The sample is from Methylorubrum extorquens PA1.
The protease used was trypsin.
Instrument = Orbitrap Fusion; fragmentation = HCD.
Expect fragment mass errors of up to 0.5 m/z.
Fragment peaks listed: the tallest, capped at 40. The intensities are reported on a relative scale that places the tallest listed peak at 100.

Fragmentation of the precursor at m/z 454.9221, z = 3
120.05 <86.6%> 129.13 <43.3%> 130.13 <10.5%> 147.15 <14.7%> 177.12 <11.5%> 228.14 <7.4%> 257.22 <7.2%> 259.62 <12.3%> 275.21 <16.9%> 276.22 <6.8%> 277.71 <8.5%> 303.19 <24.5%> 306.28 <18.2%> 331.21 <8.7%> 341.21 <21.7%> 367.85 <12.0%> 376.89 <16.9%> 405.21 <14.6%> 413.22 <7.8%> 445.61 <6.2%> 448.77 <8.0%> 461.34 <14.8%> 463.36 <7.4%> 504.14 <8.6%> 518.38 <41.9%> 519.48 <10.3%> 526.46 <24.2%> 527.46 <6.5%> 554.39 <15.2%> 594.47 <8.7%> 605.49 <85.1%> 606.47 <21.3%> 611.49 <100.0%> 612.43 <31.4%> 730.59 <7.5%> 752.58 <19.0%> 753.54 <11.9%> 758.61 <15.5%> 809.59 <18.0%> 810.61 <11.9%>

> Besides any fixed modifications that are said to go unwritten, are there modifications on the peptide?
No reportable modification.

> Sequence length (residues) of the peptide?
13 residues.

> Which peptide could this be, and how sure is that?
* RALNVGFSGGEKK [very high]

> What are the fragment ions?
147.15 -> y1, 275.21 -> y2, 461.34 -> y4, 518.38 -> y5, 605.49 -> y6, 303.19 -> y6 2+, 752.58 -> y7, 376.89 -> y7 2+, 809.59 -> y8, 405.21 -> y8 2+, 228.14 -> b2, 341.21 -> b3, 554.39 -> b5, 277.71 -> b5 2+, 611.49 -> b6, 306.28 -> b6 2+, 758.61 -> b7, 257.22 -> y2-H2O, 367.85 -> y7-H2O 2+, 526.46 -> a5, 129.13 -> a1 or y1-H2O, 120.05 -> imm. F, 519.48 -> y5 isotope, 606.47 -> y6 isotope, 612.43 -> b6 isotope, 753.54 -> y7 isotope, 810.61 -> y8 isotope